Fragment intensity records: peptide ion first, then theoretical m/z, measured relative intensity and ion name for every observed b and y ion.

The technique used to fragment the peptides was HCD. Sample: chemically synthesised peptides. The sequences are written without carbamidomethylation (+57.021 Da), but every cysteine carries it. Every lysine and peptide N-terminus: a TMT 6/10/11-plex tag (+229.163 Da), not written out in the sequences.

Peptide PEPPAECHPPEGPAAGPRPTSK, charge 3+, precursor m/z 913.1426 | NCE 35
376.276 8 y1
456.266 58 b2
463.308 6 y2
553.318 6 b3
574.274 6 b8^2+
634.370 23 y11^2+
661.408 8 y4
747.417 15 y13^2+
795.944 100 y14^2+
850.451 19 b6
864.473 10 y15^2+
944.488 12 y16^2+
1010.481 27 b7
1093.055 10 y19^2+
1141.581 48 y20^2+
1147.540 23 b8
1210.711 6 y10
1267.732 13 y11
1493.827 12 y13
1590.880 23 y14

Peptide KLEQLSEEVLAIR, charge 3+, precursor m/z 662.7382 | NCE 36
175.119 59 y1
288.203 10 y2
294.218 23 b1^2+
350.760 13 b2^2+
359.240 13 y3
415.281 78 b3^2+
472.324 12 y4
479.310 81 b4^2+
535.852 41 b5^2+
571.393 19 y5
579.368 31 b6^2+
643.890 29 b7^2+
700.435 21 y6
708.411 100 b8^2+
757.945 89 b9^2+
814.487 33 b10^2+
850.006 17 b11^2+
906.548 17 b12^2+
1029.594 16 y9
1157.652 20 y10

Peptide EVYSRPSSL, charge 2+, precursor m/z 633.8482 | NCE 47
132.102 12 y1
219.134 18 y2
306.166 8 y3
359.213 100 b1
403.219 31 y4
432.742 10 b5^2+
458.281 84 b2
481.269 3 b6^2+
524.785 2 b7^2+
559.320 4 y5
568.301 4 b8^2+
621.345 45 b3
646.352 5 y6
708.377 20 b4
809.415 4 y7
908.484 12 y8

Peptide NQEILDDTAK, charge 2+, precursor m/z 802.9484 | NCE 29
344.213 24 b1
376.276 33 y1
447.313 14 y2
472.272 21 b2
548.361 100 y3
601.314 43 b3
663.387 76 y4
714.398 38 b4
778.414 32 y5
827.482 28 b5
891.498 39 y6
942.509 71 b6
1004.583 31 y7
1057.536 80 b7
1133.625 13 y8
1158.584 6 b8
1229.621 14 b9
1261.684 14 y9

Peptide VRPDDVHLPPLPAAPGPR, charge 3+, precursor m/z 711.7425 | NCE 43
175.119 3 y1
272.172 3 y2
329.193 2 y3
329.239 8 b1
333.190 24 y7^2+
349.213 24 b4^2+
389.732 2 y8^2+
406.727 100 b5^2+
426.246 32 y4
438.259 2 y9^2+
456.261 18 b6^2+
485.340 11 b2
486.785 16 y10^2+
497.283 13 y5
524.790 48 b7^2+
568.320 13 y6
581.333 5 b8^2+
629.859 2 b9^2+
665.373 98 y7
697.419 23 b4
778.457 15 y8
812.446 86 b5
875.510 56 y9
911.515 20 b6
972.562 71 y10
1048.574 14 b7
1085.647 4 y11
1161.658 3 b8

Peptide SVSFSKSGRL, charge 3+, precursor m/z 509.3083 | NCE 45
132.102 12 y1
288.203 8 y2
317.202 83 b1
345.224 9 y3
416.271 60 b2
432.257 12 y4
503.303 100 b3
512.311 4 y7^2+
547.834 35 b6^2+
555.827 8 y8^2+
591.350 14 b7^2+
605.361 16 y9^2+
619.861 42 b8^2+
650.371 22 b4
737.403 18 b5
876.546 4 y6
1023.615 5 y7
1110.647 7 y8

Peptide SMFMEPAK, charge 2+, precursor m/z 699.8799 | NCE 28
317.202 28 b1
376.276 26 y1
447.313 4 y2
448.243 28 b2
544.366 100 y3
595.311 27 b3
673.408 24 y4
726.352 24 b4
804.449 17 y5
855.394 52 b5
951.517 13 y6
1023.484 5 b7
1082.558 7 y7

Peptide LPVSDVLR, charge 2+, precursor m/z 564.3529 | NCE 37
175.119 37 y1
288.203 3 y2
343.254 62 b1
387.271 49 y3
393.229 2 y7^2+
440.307 2 b2
502.298 2 y4
539.375 6 b3
589.330 4 y5
626.407 3 b4
688.399 4 y6
741.434 59 b5
785.452 100 y7
840.503 20 b6
953.587 9 b7

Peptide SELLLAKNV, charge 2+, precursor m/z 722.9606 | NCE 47
317.202 29 b1
446.245 100 b2
559.329 72 b3
589.387 10 y3
607.400 1 b7^2+
660.424 10 y4
672.413 52 b4
773.508 5 y5
785.497 19 b5
856.534 7 b6
886.592 2 y6

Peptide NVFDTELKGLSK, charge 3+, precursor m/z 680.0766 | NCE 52
344.213 100 b1
376.276 16 y1
443.282 31 b2
463.308 17 y2
576.392 5 y3
590.350 10 b3
633.413 18 y4
705.377 27 b4
806.425 6 b5
935.467 7 b6
1048.551 2 b7